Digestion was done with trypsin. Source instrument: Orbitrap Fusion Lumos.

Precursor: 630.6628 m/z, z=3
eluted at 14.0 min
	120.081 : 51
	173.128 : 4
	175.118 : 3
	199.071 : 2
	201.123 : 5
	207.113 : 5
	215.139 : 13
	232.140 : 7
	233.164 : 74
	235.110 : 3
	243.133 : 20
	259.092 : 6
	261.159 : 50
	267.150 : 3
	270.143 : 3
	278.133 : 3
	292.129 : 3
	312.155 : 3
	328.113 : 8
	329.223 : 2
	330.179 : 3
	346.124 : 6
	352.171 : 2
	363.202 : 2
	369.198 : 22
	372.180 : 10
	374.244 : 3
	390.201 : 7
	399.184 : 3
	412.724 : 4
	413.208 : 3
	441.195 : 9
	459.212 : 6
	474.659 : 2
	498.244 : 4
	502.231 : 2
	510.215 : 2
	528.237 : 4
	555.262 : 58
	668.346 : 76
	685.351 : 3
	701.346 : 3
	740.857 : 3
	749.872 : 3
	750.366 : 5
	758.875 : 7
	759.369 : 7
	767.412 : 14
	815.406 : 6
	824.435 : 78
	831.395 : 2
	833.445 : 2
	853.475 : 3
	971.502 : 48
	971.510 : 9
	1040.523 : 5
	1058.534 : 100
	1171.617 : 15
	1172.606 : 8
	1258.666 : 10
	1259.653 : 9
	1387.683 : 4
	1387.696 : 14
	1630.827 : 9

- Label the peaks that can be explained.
  imm. F = 120.08, int(SL-CO) = 173.13, y1 = 175.12, int(SL) = 201.12, int(LE-CO) = 215.14, y2 = 232.14, a2 = 233.16, int(LE) = 243.13, int(EE) = 259.09, b2 = 261.16, y5 2+ = 278.13, int(SFG) = 292.13, int(EES-H2O) = 328.11, int(EES) = 346.12, y3-NH3 = 352.17, y3 = 369.20, b3 = 374.24, int(FLE) = 390.20, y8 2+ = 412.72, y4 = 498.24, y5 = 555.26, y6 = 668.35, y13-H2O 2+ = 685.35, b6-H2O = 701.35, y14-H2O 2+ = 749.87, y14-NH3 2+ = 750.37, y14 2+ = 758.88, y7 = 767.41, y15 2+ = 815.41, y8 = 824.44, y9 = 971.50, y10-H2O = 1040.52, y10 = 1058.53, y11 = 1171.62, y13 = 1387.70

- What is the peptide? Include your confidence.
  IFLEESLSFGVLGEHGR
Confidence: 99%

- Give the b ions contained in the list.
  b2 and b3.